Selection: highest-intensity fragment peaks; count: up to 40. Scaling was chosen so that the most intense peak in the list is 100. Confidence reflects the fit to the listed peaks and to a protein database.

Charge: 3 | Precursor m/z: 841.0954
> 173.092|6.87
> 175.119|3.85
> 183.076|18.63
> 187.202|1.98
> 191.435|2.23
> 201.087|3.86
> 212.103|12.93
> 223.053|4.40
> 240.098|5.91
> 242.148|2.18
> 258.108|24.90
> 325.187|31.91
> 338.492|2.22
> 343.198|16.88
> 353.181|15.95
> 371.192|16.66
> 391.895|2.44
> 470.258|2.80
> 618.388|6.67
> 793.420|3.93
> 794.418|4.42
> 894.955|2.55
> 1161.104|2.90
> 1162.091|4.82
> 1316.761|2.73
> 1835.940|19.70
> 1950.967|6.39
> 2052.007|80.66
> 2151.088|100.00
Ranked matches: {"EAGIVTDSNFGEARPLMDTTKLR": 0.90}
Modifications: none
Calculated mass: 2520.2642 Da
Explained intensity: 81%
Cleavages seen: 8 of 22
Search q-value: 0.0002
Species: Nitrososphaera viennensis
Order not fixed by the main ion series: E1-A2, S8-D18, T19-L22
Annotated peaks: a2 (173.092) | y1 (175.119) | b2-H2O (183.076) | b2 (201.087) | b3-H2O (240.098) | AGI internal (242.148) | b3 (258.108) | a4 (343.198) | b4-H2O (353.181) | b4 (371.192) | b5 (470.258) | y5 (618.388) | y21²⁺ (1161.104) | y16 (1835.940) | y17 (1950.967) | y18 (2052.007) | y19 (2151.088)

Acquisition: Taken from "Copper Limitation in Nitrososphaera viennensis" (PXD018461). Taxonomy: Nitrososphaera viennensis EN76. Digestion protease: trypsin. Instrument: Q Exactive Plus. Charge deconvolution was applied to those fragments whose charge was readable.